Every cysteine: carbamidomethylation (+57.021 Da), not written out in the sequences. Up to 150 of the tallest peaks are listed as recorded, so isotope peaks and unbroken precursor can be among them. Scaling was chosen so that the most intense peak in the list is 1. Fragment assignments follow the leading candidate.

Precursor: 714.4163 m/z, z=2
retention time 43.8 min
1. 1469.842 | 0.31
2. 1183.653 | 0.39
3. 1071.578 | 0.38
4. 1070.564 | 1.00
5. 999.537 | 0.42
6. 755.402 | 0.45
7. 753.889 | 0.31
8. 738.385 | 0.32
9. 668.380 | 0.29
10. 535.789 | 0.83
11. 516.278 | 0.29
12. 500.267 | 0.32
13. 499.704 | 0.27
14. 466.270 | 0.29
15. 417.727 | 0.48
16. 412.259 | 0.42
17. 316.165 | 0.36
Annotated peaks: 412.259 [b4], 668.380 [b7], 755.402 [b8], 999.537 [b10], 1070.564 [b11], 1183.653 [b12], 466.270 [b5-NH3], 738.385 [b8-NH3], 316.165 [internal-PFA]
Assignment: QALVAGQSPFAIIL
Certainty: highly likely, 90%
Molecular formula: C67H110N16O18; Theoretical neutral mass: 1426.8184 Da; Intensity explained: 55%; Bond coverage: 6 of 13; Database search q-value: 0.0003; Organism: Myxococcus xanthus; Observed mass: 1426.818 Da; Specificity: one end was not made by the enzyme

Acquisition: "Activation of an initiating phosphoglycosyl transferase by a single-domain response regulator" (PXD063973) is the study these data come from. Organism: Myxococcus xanthus DK 1622. Recorded for this sample: strain: DK1622 background; material: cells. Peptides were generated by digestion with trypsin. The measurements used Orbitrap Exploris 480 as the mass spectrometer and HCD for fragmentation.